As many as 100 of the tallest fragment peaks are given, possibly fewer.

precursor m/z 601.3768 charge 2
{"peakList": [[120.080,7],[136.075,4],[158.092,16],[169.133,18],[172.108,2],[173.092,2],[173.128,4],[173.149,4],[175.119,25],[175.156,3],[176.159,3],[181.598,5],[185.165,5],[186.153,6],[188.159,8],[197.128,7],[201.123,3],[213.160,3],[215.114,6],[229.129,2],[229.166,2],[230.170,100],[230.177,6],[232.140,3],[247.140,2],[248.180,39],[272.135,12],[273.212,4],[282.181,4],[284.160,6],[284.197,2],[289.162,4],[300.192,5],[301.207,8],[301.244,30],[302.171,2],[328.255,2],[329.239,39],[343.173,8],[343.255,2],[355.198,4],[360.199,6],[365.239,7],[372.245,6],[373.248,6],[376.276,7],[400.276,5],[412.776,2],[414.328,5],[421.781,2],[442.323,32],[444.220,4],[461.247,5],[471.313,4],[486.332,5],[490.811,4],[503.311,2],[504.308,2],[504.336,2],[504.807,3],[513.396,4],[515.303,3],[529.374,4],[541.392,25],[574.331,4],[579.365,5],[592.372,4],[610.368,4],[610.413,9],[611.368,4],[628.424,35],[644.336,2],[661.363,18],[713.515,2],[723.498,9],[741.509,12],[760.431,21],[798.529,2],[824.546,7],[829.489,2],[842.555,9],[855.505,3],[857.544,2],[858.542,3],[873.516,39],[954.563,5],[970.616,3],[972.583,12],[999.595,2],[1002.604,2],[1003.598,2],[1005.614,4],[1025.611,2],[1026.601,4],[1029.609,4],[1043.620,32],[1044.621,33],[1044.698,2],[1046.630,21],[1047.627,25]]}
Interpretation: [+229.1629]-VLVSLTAGGR
Posterior probability: 99%
Modified residues: a TMT 6/10/11-plex tag on the N-terminus
Formula: C50[13C]4H97N14[15N]O15
Theoretical neutral mass: 1200.7393 Da
Error: -0.2 ppm
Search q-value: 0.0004
Protein's organism: Rattus norvegicus
Measured neutral mass: 1200.739 Da
Fragment assignments:
y1-NH3+ 158.092
TA internal 173.092
SL-CO internal 173.128
y1+ 175.119
LV-CO internal 185.165
SL internal 201.123
LV internal 213.160
y2-NH3+ 215.114
cleaved tag 230.170
y2+ 232.140
y3-NH3+ 272.135
LVS-H2O internal 282.181
SLT-H2O internal 284.160
y3+ 289.162
LVS internal 300.192
a1+ 301.244
SLT internal 302.171
b1+ 329.239
y4-NH3+ 343.173
y4+ 360.199
a2+ 414.328
b2+ 442.323
y5-NH3+ 444.220
y5+ 461.247
a3+ 513.396
b3+ 541.392
y6+ 574.331
prec-H2O++ 592.372
b4-H2O+ 610.413
b4+ 628.424
y7-NH3+ 644.336
y7+ 661.363
a5+ 713.515
b5-H2O+ 723.498
b5+ 741.509
y8+ 760.431
b6-H2O+ 824.546
b6+ 842.555
y9-H2O+ 855.505
y9+ 873.516
b8+ 970.616

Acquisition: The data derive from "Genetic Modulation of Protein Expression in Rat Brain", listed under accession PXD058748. The analysed material came from Rattus norvegicus. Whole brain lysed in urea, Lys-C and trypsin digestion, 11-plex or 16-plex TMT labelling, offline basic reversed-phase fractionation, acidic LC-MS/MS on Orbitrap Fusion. Sample details: material: whole brain. The sample was digested using trypsin. Spectra were recorded on Orbitrap Fusion using HCD fragmentation.